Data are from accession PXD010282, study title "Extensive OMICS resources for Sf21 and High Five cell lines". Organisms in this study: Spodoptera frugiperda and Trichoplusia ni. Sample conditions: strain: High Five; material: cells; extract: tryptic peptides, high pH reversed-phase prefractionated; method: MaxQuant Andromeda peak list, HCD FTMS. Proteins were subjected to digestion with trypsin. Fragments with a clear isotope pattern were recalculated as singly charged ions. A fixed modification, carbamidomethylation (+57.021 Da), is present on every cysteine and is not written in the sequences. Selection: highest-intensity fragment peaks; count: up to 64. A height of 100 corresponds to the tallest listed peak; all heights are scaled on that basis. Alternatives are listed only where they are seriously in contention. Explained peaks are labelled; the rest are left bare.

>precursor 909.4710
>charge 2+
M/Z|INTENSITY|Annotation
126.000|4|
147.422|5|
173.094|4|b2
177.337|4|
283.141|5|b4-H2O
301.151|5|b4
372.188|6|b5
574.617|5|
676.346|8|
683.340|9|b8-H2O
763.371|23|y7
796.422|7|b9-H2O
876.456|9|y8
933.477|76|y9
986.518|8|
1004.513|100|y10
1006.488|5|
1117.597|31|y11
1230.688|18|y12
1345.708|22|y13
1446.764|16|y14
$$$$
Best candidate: TAAGATDLLAGLSSSQAQR [99%]
Modifications: none
Formula: C74H128N24O29
Calculated mass: 1816.9279 Da
Error: -0.3 ppm
Intensity explained: 90%
Residues whose order the peaks leave open: T1-A2, A3-G4, S13-R19